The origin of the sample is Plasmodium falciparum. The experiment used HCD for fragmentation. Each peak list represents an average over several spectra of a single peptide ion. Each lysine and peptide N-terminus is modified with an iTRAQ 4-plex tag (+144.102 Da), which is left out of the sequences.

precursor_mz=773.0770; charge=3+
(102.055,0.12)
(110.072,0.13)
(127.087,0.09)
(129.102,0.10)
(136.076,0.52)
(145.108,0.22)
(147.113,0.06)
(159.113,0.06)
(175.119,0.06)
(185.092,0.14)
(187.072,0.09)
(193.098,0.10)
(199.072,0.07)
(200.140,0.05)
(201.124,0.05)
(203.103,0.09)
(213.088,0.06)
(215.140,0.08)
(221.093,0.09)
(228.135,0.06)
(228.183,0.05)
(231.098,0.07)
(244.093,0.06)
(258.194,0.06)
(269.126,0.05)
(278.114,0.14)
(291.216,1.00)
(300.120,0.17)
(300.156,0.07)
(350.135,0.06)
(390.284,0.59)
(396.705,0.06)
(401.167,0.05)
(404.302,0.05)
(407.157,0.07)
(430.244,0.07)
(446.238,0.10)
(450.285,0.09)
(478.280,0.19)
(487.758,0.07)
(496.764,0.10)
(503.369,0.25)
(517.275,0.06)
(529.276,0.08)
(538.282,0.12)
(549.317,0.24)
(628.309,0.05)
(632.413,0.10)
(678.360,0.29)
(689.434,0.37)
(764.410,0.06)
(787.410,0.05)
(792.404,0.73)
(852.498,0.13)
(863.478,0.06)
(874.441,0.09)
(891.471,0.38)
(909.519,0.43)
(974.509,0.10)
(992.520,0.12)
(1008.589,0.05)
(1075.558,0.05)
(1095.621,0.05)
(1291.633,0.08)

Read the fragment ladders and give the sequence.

The uncharged mass of the precursor at m/z 773.0770 (3+) is 2316.209 Da.

y ions in order from the C-terminus, measured from water plus a proton (19.018):
y1 291.216: +272.198 = K(+144.10)
y2 390.284: +99.068 = V
y3 503.369: +113.085 = L/I
y4 632.413: +129.044 = E
y5 689.434: +57.021 = G
y6 852.498: +163.064 = Y
y7 909.519: +57.021 = G
y8 1008.589: +99.070 = V
y9 1095.621: +87.032 = S
MH+ minus the last y ion: 1221.60 = a gap (residues unknown)

b series from the N-terminal end, starting value H+ (1.007):
b1 258.194: +257.187 = L/I with the terminal +144.10
b3 478.280: +220.086 = a gap (could be G + Y, in either order)
b4 549.317: +71.037 = A
b5 678.360: +129.043 = E
b6 792.404: +114.044 = N
b7 891.471: +99.067 = V
b8 992.520: +101.049 = T

Given the precursor mass, the b ion at 992.520 and the y ion at 1095.621 break bonds that are 230.08 apart: a gap (could be E + T, in either order)

Together the steps give L[220.086 Da]AENVT[230.08 Da]SVGYGELVK, with each open stretch written as its mass. L is written for L/I.

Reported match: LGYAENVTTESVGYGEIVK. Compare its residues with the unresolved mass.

Gap 220.086 -> GY (220.085)
Gap 230.08 -> TE (230.090)
Peptide mass: 2316.209 Da (calculated).

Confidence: confident, 99%
Annotated peaks:
102.055,immonium E
136.076,immonium Y
145.108,intact tag
185.092,internal TT-H2O
187.072,internal GE
193.098,internal GY-CO
201.124,internal VT
203.103,internal TT
213.088,internal TE-H2O
221.093,internal GY
231.098,internal TE
244.093,internal EN
258.194,b1
278.114,internal GYG
291.216,y1
300.156,internal GEI
350.135,internal YGE
390.284,y2
407.157,internal GYGE
450.285,a3
478.280,b3
503.369,y3
549.317,b4
632.413,y4
678.360,b5
689.434,y5
764.410,a6
792.404,b6
852.498,y6
863.478,a7
874.441,b7-NH3
891.471,b7
909.519,y7
974.509,b8-H2O
992.520,b8
1008.589,y8
1075.558,b9-H2O
1095.621,y9
1291.633,b11-H2O